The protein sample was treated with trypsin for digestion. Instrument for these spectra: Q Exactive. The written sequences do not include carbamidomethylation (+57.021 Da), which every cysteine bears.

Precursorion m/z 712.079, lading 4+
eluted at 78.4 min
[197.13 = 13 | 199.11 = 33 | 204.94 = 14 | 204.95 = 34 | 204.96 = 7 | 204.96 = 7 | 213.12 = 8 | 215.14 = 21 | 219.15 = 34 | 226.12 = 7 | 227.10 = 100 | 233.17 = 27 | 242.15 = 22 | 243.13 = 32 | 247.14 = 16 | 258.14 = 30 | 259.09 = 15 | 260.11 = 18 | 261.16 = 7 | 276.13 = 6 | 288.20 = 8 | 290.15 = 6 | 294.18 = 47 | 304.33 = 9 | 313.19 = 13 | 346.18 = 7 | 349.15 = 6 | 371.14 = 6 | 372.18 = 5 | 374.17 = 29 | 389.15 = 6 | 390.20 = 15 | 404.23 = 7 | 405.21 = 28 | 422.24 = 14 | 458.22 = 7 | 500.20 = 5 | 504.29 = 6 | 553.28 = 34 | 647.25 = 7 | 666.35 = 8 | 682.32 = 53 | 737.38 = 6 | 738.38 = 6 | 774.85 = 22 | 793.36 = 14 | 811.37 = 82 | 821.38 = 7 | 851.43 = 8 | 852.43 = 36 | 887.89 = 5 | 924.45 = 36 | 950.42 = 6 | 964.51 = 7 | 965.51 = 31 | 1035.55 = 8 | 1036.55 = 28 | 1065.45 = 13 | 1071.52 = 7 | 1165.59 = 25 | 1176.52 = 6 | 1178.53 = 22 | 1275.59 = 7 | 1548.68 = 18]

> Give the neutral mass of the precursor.
(m/z − 1.00728) × 4 = 2844.287 Da.

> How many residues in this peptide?
Length: 25 residues.

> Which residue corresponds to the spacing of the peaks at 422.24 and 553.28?
They sit 131.04 apart, and that matches methionine (M) (residue mass 131.04).

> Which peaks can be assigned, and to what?
294.18 y2; 422.24 y3; 553.28 y4; 682.32 y5; 924.45 y7; 1071.52 y8; 242.15 b3; 313.19 b4; 1176.52 b11; 1275.59 b12; 1548.68 b15; 774.85 b15++; 887.89 b17++; 404.23 y3-H2O; 405.21 y3-NH3; 371.14 EMQ-H2O internal; 372.18 LEE internal; 374.17 PEF internal; 389.15 EMQ internal

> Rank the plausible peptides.
AAVANSCHHLDVSGEPEFLEEMQFK
Certainty: 0.99
Likely interfering peptide: SGLEALNAYLENK/2 at m/z 711.37, with 258.14 b3; 261.16 y2; 390.20 y3; 458.22 b5; 666.35 y5; 737.38 y6; 851.43 y7; 964.51 y8; 1035.55 y9